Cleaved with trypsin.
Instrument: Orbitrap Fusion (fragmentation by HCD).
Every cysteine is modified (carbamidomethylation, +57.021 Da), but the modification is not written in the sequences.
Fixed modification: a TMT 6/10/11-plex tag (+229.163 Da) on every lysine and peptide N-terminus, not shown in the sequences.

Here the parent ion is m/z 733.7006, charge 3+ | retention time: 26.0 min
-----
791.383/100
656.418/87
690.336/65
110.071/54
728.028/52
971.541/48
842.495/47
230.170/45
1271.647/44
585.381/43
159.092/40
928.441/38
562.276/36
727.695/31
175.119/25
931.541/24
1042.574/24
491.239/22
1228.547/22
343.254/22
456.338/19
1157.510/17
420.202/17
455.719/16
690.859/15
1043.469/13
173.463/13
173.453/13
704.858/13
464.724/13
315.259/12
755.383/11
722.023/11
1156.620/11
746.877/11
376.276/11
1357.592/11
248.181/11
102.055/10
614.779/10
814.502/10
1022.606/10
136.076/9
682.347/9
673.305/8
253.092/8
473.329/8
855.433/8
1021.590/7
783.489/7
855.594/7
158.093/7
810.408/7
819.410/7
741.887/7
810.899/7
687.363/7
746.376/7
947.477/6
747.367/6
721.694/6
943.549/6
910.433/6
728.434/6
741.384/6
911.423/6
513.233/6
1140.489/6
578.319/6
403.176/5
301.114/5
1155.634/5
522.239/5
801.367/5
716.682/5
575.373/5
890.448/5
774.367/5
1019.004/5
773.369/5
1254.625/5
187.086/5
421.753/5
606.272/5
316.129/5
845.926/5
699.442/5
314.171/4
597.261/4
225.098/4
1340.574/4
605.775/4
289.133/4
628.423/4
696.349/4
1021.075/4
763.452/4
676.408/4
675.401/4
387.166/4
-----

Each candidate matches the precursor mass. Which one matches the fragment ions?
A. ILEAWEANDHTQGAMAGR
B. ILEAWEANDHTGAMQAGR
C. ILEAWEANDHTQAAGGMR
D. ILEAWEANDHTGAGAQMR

(C)
b and y ions with a match: 24 for A, 24 for B, 28 for C and 25 for D.

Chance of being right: 99%
Identified fragments:
m/z 791.383: y8
m/z 656.418: b4
m/z 690.336: y7
m/z 110.071: immonium H
m/z 728.028: prec-17^3
m/z 971.541: b6
m/z 842.495: b5
m/z 230.170: cleaved tag
m/z 1271.647: b9
m/z 585.381: b3
m/z 159.092: immonium W
m/z 928.441: y9
m/z 562.276: y6
m/z 727.695: prec-18^3
m/z 175.119: y1
m/z 1042.574: b7
m/z 491.239: y5
m/z 1228.547: y12
m/z 343.254: b1
m/z 456.338: b2
m/z 1157.510: y11
m/z 420.202: y4
m/z 455.719: y9-18^2
m/z 1043.469: y10
m/z 704.858: b10^2
m/z 464.724: y9^2
m/z 315.259: a1
m/z 755.383: b11^2
m/z 1156.620: b8
m/z 746.877: b11-18^2 M+1
m/z 1357.592: y13
m/z 102.055: immonium E
m/z 614.779: y12^2
m/z 814.502: a5
m/z 673.305: y7-17
m/z 253.092: int(DH)
m/z 158.093: y1-17
m/z 810.408: b12-18^2
m/z 819.410: b12^2
m/z 810.899: b12-17^2
m/z 746.376: b11-18^2
m/z 947.477: b16^2
m/z 943.549: a6
m/z 910.433: y9-18
m/z 911.423: y9-17
m/z 513.233: y10-18^2
m/z 1140.489: y11-17
m/z 403.176: y4-17
m/z 301.114: int(AND)
m/z 522.239: y10^2
m/z 890.448: b14^2
m/z 773.369: y8-18
m/z 1254.625: b9-17
m/z 606.272: y12-18^2 M+1
m/z 316.129: int(WE)
m/z 845.926: b13-18^2
m/z 314.171: int(LEA)
m/z 225.098: int(DH-28)
m/z 1340.574: y13-17
m/z 605.775: y12-18^2
m/z 289.133: y2-17
m/z 628.423: a4
m/z 696.349: b10-17^2
m/z 387.166: int(EAW)